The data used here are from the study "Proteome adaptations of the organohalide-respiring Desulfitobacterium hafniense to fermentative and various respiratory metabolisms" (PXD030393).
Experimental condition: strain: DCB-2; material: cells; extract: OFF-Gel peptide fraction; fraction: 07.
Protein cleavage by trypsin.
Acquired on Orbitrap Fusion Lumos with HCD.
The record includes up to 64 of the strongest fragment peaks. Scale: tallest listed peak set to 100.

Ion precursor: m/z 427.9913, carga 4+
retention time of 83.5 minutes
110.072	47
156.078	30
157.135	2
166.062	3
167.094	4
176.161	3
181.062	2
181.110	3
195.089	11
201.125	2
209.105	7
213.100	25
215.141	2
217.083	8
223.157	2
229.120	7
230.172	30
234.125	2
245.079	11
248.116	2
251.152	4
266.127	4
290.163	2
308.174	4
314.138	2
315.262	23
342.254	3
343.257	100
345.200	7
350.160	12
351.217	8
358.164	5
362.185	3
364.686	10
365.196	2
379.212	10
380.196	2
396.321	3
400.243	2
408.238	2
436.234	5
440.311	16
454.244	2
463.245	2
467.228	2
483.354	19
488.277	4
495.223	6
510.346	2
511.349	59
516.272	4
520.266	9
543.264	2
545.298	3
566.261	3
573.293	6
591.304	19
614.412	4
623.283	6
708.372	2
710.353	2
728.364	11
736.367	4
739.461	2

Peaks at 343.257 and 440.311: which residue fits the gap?
The gap comes to 97.054. The residue that fits is proline (P), residue mass 97.053.

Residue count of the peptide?
14 residues long.

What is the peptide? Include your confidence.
{"(+229.16)-LPALDEIHAGLHGH": 0.99}

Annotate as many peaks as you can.
imm H: 110.07
y(1): 156.08
int(HA-CO): 181.11
y(2)-H2O: 195.09
int(LD-CO): 201.13
int(HA): 209.11
y(2): 213.10
int(DE-CO): 217.08
int(IH-CO): 223.16
int(LD): 229.12
intact tag: 230.17
int(DE): 245.08
int(IH): 251.15
int(HAG): 266.13
int(GLH): 308.17
a(1): 315.26
b(1): 343.26
y(3): 350.16
int(LDE): 358.16
int(EIH-H2O): 362.19
y(7)(2+): 364.69
int(GLHG): 365.20
int(IHAG): 379.21
int(EIH): 380.20
b(2): 440.31
y(4): 463.25
a(3): 483.35
int(DEIH): 495.22
b(3): 511.35
y(5): 520.27
y(10)(2+): 543.26
y(6): 591.30
y(7): 728.36
b(5): 739.46

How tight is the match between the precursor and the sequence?
The theoretical value, m/z 427.9888, yields a relative error of +5.9 ppm.

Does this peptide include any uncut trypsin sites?
Missed cleavages: none.